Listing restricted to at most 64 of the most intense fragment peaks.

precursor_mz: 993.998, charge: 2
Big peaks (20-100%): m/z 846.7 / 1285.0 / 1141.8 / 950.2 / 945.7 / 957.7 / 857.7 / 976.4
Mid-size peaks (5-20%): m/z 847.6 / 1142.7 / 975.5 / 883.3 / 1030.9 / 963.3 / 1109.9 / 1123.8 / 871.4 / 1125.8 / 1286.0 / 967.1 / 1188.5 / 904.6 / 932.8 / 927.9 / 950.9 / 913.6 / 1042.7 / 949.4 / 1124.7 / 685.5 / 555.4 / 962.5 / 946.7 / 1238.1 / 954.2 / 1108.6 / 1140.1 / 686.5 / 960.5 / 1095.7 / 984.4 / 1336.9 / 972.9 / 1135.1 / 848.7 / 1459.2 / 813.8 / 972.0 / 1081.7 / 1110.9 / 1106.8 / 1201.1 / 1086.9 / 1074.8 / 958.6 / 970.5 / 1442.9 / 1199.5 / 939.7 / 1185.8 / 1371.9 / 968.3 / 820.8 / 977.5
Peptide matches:
#1 GIENDSSPLEVPSSDILSK (high, 90%)
Matched intensity: 36%; Species: Selaginella moellendorffii; Measured neutral mass: 1985.981 Da; Order not shown by the fragments: G1-S6, P8-L9, P12-K19
Fragment assignments:
  685.5 b7-H2O
  846.7 y8
  847.6 y8 M+1
  913.6 b9
  945.7 y9
  946.7 y9 M+1
  1042.7 b10
  1074.8 y10
  1123.8 b11-H2O
  1141.8 b11
  1142.7 b11 M+1
  1285.0 y12
  1286.0 y12 M+1
  1371.9 y13

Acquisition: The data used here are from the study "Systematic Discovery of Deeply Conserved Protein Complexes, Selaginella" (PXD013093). Sampled organism(s): Selaginella moellendorffii. Cleaved with trypsin. Instrument = Orbitrap Fusion Lumos. The fragment scans are low resolution (about ±0.5 m/z).